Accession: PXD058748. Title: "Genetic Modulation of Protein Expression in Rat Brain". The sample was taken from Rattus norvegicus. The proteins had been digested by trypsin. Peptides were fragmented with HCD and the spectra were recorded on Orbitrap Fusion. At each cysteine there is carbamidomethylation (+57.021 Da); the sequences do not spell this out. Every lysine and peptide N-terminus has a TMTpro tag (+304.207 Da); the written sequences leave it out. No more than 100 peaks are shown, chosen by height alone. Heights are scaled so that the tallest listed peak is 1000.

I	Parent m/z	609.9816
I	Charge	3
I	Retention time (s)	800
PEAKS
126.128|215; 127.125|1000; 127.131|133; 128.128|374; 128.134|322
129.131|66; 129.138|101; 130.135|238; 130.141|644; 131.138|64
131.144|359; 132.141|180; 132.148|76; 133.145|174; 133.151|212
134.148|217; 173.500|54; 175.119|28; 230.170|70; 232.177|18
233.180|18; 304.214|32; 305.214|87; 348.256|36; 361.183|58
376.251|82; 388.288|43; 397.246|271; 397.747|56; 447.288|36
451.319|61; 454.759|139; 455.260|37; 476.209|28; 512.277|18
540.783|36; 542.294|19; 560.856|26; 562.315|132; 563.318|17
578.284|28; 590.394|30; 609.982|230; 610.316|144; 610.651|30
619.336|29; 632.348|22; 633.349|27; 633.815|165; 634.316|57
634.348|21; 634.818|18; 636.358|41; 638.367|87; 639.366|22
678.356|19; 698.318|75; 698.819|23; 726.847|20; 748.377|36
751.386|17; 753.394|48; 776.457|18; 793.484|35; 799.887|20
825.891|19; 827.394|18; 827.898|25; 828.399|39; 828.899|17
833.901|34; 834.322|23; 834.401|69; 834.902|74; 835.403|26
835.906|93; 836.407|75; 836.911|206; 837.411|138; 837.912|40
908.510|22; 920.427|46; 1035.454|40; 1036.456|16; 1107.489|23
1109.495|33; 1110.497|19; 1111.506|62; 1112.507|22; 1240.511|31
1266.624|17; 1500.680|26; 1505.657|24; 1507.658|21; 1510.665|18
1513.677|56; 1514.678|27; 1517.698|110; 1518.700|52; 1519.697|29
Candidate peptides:
1) AADGEGDDGERK: 0.99
Precursor mass error: -1.4 ppm
Share of listed intensity explained: 74%
Backbone bonds with an ion: 10 of 11
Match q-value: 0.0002
Protein's organism: Rattus norvegicus
Observed mass: 1826.923 Da
Peak identities:
451.319  y1
304.214  y2^2
793.484  y4
397.246  y4^2
908.510  y5
454.759  y5^2
512.277  y6^2
540.783  y7^2
1266.624  y9
633.815  y9^2
726.847  y11^2
376.251  b1
447.288  b2
562.315  b3
619.336  b4
748.377  b5
920.427  b7
1035.454  b8
590.394  y2-17
776.457  y4-17
348.256  a1
609.982  prec^3
305.214  cleaved tag
126.128  reporter ion
127.125  reporter ion
127.131  reporter ion
128.128  reporter ion
128.134  reporter ion
129.131  reporter ion
129.138  reporter ion
130.135  reporter ion
130.141  reporter ion
131.138  reporter ion
131.144  reporter ion
132.141  reporter ion
132.148  reporter ion
133.145  reporter ion
133.151  reporter ion
134.148  reporter ion
397.747  y4^2 M+1
455.260  y5^2 M+1
563.318  b3 M+1
610.316  prec^3 M+1
610.651  prec^3 M+2
634.316  y9^2 M+1
634.818  y9^2 M+2
1036.456  b8 M+1